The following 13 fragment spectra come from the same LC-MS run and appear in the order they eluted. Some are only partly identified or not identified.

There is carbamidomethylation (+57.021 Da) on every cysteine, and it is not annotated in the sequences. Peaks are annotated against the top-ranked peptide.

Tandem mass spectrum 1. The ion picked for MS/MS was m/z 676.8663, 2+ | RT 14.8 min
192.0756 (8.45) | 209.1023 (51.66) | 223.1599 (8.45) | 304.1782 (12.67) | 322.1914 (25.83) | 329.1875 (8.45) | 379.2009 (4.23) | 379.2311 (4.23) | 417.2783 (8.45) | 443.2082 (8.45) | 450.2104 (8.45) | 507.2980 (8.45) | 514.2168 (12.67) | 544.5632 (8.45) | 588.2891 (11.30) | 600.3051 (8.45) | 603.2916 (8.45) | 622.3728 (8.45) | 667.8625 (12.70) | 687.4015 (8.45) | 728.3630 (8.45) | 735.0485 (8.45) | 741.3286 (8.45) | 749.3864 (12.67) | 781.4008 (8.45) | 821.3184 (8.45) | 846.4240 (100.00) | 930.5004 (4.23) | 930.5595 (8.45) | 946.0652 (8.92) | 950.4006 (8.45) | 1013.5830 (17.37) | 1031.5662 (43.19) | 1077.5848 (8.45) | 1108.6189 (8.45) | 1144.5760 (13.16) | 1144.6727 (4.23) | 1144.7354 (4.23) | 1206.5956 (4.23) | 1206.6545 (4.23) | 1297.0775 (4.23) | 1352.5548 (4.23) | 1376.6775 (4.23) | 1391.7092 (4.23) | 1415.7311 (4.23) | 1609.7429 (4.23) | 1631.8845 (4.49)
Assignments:
m/z 209.10: b2
m/z 304.18: b3-H2O
m/z 322.19: b3
m/z 507.30: b5
m/z 667.86: precursor-H2O 2+
m/z 749.39: y7
m/z 846.42: y8
m/z 1031.57: y10
Candidates:
1. AHIGKPAPDFTAK (0.90)
Modifications: none

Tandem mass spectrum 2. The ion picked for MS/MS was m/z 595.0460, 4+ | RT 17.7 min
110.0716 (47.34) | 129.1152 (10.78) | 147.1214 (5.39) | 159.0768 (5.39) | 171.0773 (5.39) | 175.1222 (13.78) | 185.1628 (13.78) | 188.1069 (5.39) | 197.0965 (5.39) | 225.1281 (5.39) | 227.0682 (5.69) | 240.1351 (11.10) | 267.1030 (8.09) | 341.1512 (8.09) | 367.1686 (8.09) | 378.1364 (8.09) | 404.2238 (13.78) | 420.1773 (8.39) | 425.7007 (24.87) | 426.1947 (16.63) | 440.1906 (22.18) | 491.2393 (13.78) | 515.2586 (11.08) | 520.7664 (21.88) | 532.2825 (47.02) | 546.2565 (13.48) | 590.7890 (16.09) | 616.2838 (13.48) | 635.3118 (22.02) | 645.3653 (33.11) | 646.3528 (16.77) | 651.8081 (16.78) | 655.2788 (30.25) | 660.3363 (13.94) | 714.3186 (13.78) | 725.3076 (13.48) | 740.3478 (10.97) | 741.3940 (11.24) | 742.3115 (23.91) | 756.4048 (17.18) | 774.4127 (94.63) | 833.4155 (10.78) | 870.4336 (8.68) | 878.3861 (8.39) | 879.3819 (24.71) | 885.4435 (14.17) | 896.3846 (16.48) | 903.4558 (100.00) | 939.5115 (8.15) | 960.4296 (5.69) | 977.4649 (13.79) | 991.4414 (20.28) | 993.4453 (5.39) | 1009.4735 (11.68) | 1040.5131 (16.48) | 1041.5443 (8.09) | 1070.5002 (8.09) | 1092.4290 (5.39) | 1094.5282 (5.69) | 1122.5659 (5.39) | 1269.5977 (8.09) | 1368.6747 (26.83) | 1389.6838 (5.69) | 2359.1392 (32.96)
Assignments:
m/z 110.07: H immonium
m/z 159.08: int. SA
m/z 175.12: y1
m/z 367.17: int. GTAH
m/z 404.22: y3
m/z 440.19: b8-NH3 2+
m/z 515.26: y4-NH3
m/z 520.77: y8 2+
m/z 532.28: y4
m/z 546.26: b10-NH3 2+
m/z 590.79: precursor-NH3 4+
m/z 635.31: y11 2+
m/z 645.37: y5
m/z 655.28: b6-NH3
m/z 660.34: b13-H2O 2+
m/z 741.39: y13 2+
m/z 742.31: b7-NH3
m/z 756.40: y6-H2O
m/z 774.41: y6
m/z 878.39: b8-H2O
m/z 879.38: b8-NH3
m/z 885.44: y7-H2O
m/z 896.38: b8
m/z 903.46: y7
m/z 1009.47: b9
m/z 1040.51: y8
m/z 1094.53: y9-NH3
m/z 1269.60: y11
m/z 1368.67: y12
Candidates:
1. QSADRNSHLVGTAHEELQQTR (0.99)
Modifications: none

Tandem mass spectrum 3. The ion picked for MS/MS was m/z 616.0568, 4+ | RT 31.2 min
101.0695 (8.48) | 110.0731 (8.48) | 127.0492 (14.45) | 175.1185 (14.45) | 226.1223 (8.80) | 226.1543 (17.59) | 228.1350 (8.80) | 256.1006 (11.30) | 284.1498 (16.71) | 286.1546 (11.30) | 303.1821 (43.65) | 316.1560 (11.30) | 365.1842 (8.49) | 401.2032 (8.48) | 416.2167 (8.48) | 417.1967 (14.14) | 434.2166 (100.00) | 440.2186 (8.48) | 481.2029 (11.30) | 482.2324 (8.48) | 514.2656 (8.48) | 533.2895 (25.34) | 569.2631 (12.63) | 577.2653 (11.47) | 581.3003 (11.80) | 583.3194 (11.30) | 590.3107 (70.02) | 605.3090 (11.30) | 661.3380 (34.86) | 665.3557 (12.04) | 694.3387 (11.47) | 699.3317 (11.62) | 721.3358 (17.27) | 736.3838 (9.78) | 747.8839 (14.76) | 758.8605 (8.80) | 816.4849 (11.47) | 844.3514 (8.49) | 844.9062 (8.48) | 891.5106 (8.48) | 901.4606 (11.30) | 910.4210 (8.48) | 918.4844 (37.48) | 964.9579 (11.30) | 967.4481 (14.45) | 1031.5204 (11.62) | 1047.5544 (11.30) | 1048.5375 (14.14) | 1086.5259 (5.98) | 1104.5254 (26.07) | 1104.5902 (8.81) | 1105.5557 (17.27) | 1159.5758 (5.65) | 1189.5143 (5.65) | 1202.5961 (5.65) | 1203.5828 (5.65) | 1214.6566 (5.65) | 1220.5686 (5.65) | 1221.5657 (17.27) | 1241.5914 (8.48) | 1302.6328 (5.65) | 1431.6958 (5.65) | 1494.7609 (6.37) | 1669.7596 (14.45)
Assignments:
m/z 110.07: H immonium
m/z 175.12: y1
m/z 226.15: int. PK
m/z 228.14: int. AGV
m/z 286.15: y3-NH3
m/z 303.18: y3
m/z 417.20: y4-NH3
m/z 434.22: y4
m/z 481.20: b6-H2O
m/z 533.29: y5
m/z 590.31: y6
m/z 661.34: y7
m/z 699.33: b16-NH3 2+
m/z 747.88: y16 2+
m/z 901.46: y10-NH3
m/z 918.48: y10
m/z 964.96: b22 2+
m/z 967.45: b11
m/z 1086.53: y12-H2O
m/z 1104.53: y12
m/z 1202.60: y26 2+
m/z 1203.58: b14-NH3
m/z 1220.57: b14
m/z 1241.59: y13
m/z 1494.76: y16
m/z 1669.76: b19-H2O
Candidates:
1. GDTGPAGPKGEPGVHGESGIAGVMGAR (0.90)
Modifications: none

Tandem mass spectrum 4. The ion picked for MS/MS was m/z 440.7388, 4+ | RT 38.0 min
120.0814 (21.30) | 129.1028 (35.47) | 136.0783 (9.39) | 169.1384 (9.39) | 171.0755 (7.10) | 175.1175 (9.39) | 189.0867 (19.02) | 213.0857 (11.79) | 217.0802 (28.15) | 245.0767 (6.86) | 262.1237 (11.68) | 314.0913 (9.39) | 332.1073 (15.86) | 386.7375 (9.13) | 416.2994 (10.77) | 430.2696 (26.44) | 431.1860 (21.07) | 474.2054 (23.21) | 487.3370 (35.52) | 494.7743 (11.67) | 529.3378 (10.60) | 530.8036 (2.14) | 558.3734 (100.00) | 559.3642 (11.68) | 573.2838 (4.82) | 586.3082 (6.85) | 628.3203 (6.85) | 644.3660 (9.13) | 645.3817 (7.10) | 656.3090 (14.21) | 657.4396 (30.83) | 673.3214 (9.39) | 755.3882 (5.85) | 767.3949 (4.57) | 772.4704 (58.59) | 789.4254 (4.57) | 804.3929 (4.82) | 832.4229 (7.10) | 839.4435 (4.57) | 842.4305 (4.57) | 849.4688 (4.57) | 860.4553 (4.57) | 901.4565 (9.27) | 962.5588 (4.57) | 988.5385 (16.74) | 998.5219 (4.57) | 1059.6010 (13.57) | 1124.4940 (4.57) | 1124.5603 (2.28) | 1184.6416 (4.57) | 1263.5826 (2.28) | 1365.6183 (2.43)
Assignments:
m/z 120.08: F immonium
m/z 129.10: y1-H2O
m/z 189.09: int. SE-CO
m/z 213.09: int. PD
m/z 217.08: int. SE
m/z 245.08: int. ED
m/z 332.11: int. SED
m/z 386.74: y7 2+
m/z 416.30: y3
m/z 487.34: y4
m/z 494.77: y9 2+
m/z 558.37: y5
m/z 656.31: b6-NH3
m/z 657.44: y6
m/z 673.32: b6
m/z 772.47: y7
m/z 988.54: y9
m/z 1184.64: y11-NH3
Candidates:
1. AKPDFNVSEDVAALRK (0.90)
Modifications: none

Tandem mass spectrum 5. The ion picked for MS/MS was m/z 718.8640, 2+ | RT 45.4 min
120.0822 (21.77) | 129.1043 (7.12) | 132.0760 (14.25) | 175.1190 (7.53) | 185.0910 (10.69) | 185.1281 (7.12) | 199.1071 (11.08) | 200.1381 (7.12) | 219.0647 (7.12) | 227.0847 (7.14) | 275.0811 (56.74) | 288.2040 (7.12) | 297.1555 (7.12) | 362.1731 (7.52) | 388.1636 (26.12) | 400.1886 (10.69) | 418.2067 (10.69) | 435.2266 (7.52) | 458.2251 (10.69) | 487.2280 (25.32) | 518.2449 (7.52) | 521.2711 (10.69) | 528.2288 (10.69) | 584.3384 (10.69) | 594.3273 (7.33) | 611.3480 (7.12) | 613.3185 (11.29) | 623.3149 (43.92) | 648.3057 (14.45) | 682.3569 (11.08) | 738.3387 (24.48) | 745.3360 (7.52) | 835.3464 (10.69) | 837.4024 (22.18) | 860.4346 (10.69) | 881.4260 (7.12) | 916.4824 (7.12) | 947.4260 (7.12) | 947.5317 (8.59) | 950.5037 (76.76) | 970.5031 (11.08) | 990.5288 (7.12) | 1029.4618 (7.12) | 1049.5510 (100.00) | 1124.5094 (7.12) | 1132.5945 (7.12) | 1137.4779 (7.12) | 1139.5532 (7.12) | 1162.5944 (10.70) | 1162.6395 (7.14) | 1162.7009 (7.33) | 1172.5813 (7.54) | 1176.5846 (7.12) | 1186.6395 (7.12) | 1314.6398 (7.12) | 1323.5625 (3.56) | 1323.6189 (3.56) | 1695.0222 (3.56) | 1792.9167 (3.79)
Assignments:
m/z 175.12: y1
m/z 199.11: int. TP
m/z 275.08: b2
m/z 388.16: b3
m/z 418.21: y3-NH3
m/z 435.23: y3
m/z 487.23: b4
m/z 623.31: y5
m/z 682.36: b6-NH3
m/z 738.34: y6
m/z 837.40: y7
m/z 950.50: y8
m/z 1049.55: y9
m/z 1162.64: y10
Candidates:
1. NCIVLVDSTPYR (0.99)
Modifications: only the fixed ones

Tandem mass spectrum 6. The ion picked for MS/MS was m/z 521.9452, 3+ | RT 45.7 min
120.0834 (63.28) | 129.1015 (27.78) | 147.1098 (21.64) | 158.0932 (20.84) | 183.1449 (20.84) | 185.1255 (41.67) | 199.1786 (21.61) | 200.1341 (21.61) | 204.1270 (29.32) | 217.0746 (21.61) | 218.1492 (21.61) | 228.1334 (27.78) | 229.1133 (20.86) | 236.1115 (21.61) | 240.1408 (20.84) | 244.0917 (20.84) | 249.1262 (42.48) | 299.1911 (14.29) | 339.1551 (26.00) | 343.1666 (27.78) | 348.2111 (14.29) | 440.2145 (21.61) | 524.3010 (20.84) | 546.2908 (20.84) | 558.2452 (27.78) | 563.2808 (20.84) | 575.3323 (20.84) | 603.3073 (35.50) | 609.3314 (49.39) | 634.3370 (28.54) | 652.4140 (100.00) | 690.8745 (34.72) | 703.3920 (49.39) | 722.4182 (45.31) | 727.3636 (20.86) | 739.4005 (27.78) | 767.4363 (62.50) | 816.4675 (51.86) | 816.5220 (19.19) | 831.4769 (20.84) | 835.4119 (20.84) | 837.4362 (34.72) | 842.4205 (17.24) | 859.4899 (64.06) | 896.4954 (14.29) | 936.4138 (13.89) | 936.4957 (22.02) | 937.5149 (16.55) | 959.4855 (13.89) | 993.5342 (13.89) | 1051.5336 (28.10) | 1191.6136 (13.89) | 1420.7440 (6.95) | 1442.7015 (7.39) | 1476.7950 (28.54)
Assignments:
m/z 129.10: y1-H2O
m/z 218.15: y2
m/z 609.33: y5
m/z 722.42: y6
m/z 837.44: y7
m/z 842.42: b8
m/z 936.50: y8
m/z 937.51: b9-H2O
m/z 1051.53: y9
m/z 1476.80: y13
Candidates:
1. SPISKDVDLDYLAK (0.99)
Modifications: none

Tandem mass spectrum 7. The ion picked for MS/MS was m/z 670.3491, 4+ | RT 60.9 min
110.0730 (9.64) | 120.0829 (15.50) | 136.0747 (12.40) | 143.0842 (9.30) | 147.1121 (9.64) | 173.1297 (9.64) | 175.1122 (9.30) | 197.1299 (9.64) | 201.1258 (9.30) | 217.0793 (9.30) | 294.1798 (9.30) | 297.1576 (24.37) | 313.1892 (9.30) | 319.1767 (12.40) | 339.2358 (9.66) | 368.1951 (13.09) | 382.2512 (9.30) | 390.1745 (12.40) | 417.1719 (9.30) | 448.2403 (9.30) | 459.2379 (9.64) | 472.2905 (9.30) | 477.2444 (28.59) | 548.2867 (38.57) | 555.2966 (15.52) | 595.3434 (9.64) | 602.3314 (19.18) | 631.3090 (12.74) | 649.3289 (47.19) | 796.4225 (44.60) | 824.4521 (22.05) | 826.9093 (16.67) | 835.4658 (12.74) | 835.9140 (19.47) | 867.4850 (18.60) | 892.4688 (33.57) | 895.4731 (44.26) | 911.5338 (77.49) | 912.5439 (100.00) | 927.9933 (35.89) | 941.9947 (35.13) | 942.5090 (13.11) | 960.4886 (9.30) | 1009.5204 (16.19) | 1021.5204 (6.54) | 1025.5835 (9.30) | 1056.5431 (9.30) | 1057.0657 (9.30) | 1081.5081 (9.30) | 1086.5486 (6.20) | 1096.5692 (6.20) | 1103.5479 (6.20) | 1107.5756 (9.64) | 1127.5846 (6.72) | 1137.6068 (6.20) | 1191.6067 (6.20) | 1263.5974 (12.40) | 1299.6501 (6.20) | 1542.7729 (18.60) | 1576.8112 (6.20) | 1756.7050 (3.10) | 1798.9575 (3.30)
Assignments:
m/z 120.08: F immonium
m/z 136.07: Y immonium
m/z 143.08: int. AA
m/z 313.19: int. ALQ
m/z 319.18: y3
m/z 368.20: b8-H2O 2+
m/z 448.24: b10 2+
m/z 459.24: y5-H2O
m/z 477.24: y5
m/z 548.29: y6
m/z 595.34: b6
m/z 631.31: y7-H2O
m/z 649.33: y7
m/z 824.45: b9
m/z 826.91: y15-H2O 2+
m/z 835.91: y15 2+
m/z 867.49: a10
m/z 892.47: b17 2+
m/z 895.47: b10
m/z 927.99: y17 2+
m/z 941.99: b18 2+
m/z 1009.52: y10
m/z 1057.07: b20-H2O 2+
m/z 1263.60: y12-NH3
m/z 1542.77: y14
Candidates:
1. GGRPLNTGAALQYVRDNVFTASAGSR (0.90)
Modifications: none

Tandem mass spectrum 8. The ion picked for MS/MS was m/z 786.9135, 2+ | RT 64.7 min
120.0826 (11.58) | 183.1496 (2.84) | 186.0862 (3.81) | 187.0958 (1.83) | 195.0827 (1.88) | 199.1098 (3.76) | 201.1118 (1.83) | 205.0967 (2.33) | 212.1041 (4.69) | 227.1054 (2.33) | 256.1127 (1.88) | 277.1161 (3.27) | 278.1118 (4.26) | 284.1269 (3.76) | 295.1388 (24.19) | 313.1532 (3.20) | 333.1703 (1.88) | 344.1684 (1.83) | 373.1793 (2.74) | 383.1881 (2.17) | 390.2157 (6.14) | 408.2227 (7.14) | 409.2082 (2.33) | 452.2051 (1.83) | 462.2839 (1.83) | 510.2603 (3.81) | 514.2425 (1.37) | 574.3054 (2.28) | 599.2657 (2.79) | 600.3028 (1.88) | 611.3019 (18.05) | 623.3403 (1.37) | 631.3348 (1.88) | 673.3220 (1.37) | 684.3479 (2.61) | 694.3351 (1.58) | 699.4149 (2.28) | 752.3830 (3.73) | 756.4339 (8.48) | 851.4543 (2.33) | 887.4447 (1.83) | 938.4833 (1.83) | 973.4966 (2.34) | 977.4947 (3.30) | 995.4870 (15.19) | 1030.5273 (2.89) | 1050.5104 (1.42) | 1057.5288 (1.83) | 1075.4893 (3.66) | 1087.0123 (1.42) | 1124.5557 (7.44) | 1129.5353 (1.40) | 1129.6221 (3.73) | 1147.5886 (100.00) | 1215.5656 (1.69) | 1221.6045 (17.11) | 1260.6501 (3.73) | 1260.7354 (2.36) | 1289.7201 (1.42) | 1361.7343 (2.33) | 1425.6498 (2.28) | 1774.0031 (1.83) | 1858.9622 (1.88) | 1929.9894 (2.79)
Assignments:
m/z 199.11: int. PT
m/z 212.10: b2
m/z 295.14: b3-H2O
m/z 313.15: b3
m/z 408.22: b4-H2O
m/z 409.21: b4-NH3
m/z 574.31: y11 2+
m/z 699.41: y7
m/z 756.43: y8
m/z 1147.59: y11
m/z 1361.73: y13
Candidates:
1. NPTIPYMGPISGGLR (0.90)
Modifications: none

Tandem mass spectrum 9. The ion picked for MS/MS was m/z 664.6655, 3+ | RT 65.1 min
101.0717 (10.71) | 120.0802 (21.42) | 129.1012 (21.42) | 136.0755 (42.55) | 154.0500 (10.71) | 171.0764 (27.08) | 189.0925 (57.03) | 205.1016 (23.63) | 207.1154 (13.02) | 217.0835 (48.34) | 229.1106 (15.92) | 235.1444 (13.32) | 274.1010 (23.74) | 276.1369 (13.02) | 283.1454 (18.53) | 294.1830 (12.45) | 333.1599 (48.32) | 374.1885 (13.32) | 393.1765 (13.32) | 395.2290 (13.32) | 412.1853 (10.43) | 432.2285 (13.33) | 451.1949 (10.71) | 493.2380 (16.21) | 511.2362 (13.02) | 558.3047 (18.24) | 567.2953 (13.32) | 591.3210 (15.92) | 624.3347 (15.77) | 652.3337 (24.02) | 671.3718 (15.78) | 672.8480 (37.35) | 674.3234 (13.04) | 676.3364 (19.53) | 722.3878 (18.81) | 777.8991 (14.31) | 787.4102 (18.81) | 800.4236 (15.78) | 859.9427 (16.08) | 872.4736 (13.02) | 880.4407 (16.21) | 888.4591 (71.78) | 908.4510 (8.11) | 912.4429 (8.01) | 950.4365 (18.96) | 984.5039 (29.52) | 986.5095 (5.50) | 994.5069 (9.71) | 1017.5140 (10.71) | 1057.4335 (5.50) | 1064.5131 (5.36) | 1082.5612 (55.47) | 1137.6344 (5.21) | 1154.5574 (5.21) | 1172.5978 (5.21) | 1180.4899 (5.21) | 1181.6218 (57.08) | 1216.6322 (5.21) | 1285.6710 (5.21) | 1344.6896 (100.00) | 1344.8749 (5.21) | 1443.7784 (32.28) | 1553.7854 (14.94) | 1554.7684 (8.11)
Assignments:
m/z 101.07: Q immonium
m/z 120.08: F immonium
m/z 129.10: y1-H2O
m/z 136.08: Y immonium
m/z 591.32: y11 2+
m/z 672.85: y12 2+
m/z 722.39: y13 2+
m/z 777.90: y15-NH3 2+
m/z 1180.49: b12-H2O
m/z 1181.62: y11
m/z 1344.69: y12
m/z 1443.78: y13
m/z 1553.79: y15-H2O
m/z 1554.77: y15-NH3
Candidates:
1. GFDTGAVYGNDTHLGQVLK (0.60)
2. other (0.40)

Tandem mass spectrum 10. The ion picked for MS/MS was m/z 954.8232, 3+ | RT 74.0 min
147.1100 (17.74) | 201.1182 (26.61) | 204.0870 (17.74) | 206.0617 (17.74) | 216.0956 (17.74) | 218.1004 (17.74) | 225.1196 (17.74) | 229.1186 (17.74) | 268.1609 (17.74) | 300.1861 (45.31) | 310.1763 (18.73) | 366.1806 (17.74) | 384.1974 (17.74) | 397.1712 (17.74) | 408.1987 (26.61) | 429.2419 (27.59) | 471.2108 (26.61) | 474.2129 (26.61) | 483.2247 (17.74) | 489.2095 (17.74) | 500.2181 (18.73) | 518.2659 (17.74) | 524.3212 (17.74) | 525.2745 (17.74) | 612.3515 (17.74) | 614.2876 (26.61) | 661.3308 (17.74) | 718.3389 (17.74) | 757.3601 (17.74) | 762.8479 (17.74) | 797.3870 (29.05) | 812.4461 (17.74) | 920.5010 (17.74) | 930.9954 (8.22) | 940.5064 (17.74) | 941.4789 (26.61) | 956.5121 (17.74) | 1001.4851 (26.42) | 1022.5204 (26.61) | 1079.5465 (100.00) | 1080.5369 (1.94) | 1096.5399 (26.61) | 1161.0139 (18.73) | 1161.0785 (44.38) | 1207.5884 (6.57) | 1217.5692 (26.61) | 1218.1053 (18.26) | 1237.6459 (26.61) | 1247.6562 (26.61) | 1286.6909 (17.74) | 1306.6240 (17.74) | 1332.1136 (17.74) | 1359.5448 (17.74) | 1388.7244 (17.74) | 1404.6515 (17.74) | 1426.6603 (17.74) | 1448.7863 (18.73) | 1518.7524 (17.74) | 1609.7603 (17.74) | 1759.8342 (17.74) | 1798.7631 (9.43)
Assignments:
m/z 147.11: y1
m/z 300.19: b3
m/z 310.18: y2
m/z 429.24: b4
m/z 931.00: y17 2+
m/z 1022.52: y9
m/z 1079.55: y10
m/z 1096.54: y20 2+
m/z 1161.08: y21 2+
m/z 1207.59: y11
m/z 1448.79: y13
Candidates:
1. SIVELEAEMLNGQKLQGPQTSAEVYK (0.90)
Modifications: none

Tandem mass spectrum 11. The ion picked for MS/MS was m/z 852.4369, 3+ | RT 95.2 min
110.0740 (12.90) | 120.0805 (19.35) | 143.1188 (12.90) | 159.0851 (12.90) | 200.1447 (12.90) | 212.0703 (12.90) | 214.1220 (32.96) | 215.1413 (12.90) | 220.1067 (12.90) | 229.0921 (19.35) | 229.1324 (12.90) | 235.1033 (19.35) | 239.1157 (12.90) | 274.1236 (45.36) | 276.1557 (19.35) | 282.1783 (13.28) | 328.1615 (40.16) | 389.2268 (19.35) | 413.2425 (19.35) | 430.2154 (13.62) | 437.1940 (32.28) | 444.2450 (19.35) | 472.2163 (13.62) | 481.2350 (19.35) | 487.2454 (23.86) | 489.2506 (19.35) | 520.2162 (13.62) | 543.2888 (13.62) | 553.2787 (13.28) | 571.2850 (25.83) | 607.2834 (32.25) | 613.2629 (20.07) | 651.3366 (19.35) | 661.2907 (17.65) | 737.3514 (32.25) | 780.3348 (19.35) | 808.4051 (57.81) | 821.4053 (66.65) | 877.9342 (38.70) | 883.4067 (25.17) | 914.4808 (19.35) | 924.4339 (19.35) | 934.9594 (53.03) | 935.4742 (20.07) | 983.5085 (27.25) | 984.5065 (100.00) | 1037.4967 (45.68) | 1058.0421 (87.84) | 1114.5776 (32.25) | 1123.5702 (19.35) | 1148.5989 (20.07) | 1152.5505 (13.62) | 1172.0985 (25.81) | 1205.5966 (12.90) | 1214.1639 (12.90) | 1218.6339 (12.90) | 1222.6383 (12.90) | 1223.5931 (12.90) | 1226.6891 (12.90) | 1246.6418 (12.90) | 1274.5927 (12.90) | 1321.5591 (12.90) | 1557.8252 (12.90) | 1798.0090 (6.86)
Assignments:
m/z 120.08: F immonium
m/z 214.12: b2
m/z 328.16: b3
m/z 413.24: y6 2+
m/z 472.22: int. EEGR
m/z 571.29: b5-NH3
m/z 821.41: y13 2+
m/z 877.93: y14 2+
m/z 934.96: y15 2+
m/z 935.47: b16-NH3 2+
m/z 984.51: y16 2+
m/z 1058.04: y17 2+
m/z 1114.58: y18 2+
m/z 1123.57: y9-NH3
Candidates:
1. VNNLFVNLPFEQEEGRFSIFR (0.90)
Modifications: none

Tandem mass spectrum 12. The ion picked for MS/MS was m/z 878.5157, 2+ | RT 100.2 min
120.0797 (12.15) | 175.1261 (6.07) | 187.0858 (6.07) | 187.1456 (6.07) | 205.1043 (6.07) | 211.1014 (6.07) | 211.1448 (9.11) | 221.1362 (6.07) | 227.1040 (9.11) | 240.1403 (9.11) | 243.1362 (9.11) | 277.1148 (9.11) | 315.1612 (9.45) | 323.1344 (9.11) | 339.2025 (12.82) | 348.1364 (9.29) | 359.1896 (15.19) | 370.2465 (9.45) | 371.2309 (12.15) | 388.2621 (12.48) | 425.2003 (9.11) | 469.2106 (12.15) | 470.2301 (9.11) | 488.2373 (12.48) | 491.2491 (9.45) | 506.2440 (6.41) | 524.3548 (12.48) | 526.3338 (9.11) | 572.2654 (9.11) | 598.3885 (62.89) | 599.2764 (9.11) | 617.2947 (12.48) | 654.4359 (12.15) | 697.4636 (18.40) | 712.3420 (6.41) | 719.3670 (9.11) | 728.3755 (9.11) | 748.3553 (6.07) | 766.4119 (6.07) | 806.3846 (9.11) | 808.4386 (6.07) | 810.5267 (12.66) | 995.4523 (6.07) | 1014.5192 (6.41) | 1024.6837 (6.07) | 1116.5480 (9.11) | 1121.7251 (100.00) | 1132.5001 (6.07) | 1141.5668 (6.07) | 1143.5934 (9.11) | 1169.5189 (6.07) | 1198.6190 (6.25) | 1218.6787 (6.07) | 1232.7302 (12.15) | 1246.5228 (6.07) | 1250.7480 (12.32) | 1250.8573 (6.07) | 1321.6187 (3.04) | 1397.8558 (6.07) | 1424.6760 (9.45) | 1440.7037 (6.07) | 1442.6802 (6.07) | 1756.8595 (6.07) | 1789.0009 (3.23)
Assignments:
m/z 120.08: F immonium
m/z 339.20: int. PIQ
m/z 359.19: b4
m/z 370.25: y3-H2O
m/z 371.23: y3-NH3
m/z 388.26: y3
m/z 491.25: int. LTFE
m/z 598.39: y5
m/z 617.29: b6-H2O
m/z 697.46: y6
m/z 1024.68: y9
m/z 1121.73: y10
m/z 1250.75: y11
m/z 1397.86: y12
Candidates:
1. GSLTFEPLTLVPIQLK (0.90)
Modifications: none

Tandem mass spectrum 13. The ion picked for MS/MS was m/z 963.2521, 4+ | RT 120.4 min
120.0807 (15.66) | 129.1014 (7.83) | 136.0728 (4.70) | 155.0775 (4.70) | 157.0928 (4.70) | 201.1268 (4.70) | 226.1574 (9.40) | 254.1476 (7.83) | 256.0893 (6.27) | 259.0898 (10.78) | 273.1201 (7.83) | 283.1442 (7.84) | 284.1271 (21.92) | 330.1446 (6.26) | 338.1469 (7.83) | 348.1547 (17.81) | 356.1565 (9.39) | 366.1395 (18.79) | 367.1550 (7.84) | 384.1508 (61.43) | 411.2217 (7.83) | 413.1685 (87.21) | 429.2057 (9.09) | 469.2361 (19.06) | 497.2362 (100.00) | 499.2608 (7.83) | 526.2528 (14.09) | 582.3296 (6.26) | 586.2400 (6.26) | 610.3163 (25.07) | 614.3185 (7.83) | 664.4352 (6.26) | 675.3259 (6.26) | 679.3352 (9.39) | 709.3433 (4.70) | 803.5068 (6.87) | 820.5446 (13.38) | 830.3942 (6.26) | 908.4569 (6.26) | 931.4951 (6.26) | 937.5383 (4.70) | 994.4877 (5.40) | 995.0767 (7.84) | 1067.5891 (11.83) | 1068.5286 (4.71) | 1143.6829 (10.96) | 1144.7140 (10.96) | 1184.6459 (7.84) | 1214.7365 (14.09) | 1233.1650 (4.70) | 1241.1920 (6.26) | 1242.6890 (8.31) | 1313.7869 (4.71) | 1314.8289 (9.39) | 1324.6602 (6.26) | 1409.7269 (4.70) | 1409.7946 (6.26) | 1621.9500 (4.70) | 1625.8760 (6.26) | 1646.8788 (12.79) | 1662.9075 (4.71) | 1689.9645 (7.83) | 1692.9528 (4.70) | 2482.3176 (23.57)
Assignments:
m/z 120.08: F immonium
m/z 136.07: Y immonium
m/z 256.09: b3
m/z 259.09: int. EE
m/z 273.12: int. GSQ
m/z 330.14: int. PSY-H2O
m/z 348.15: int. PSY
m/z 356.16: a4
m/z 366.14: b4-H2O
m/z 384.15: b4
m/z 413.17: int. PGEE
m/z 469.24: a5
m/z 497.24: b5
m/z 526.25: int. PGEEI
m/z 610.32: b6
m/z 664.44: y6
m/z 679.34: b7-H2O
m/z 803.51: y7-NH3
m/z 820.54: y7
m/z 1067.59: y19 2+
m/z 1143.68: y10
m/z 1214.74: y11
m/z 1241.19: y22 2+
m/z 1313.79: y12
m/z 1689.96: y15
Candidates:
1. [-17.0265]-QGSQLISFPGEEIPSYFPLSFNDVASHVRPLLPKP (0.90)
Modifications: cyclisation to pyroglutamate on the N-terminus

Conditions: Sample from Cyprinus carpio. Conditions of this sample: material: skin mucus; treatment: non-exposed control; group: non-exposed control. Protease for the digest: trypsin. What were the spectra measured on? TripleTOF 5600.